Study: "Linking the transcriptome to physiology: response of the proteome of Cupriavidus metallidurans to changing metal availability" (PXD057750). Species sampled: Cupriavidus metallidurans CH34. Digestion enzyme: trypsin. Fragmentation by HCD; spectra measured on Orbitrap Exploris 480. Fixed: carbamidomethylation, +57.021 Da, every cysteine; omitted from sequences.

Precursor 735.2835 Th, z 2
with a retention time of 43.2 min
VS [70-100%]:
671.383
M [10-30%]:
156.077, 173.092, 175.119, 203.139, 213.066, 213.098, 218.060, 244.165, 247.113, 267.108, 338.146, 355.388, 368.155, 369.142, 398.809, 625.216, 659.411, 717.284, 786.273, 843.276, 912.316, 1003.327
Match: EHACGCAGCYTAL (high)
Molecular formula: C58H88N18O21S3
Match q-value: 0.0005
Organism: Cupriavidus metallidurans
Precursor neutral mass: 1468.552 Da
Ion assignments: 203.139: y2; 267.108: b2; 338.146: b3; 625.216: b11-H2O++; 786.273: b7; 843.276: b8; 1003.327: b9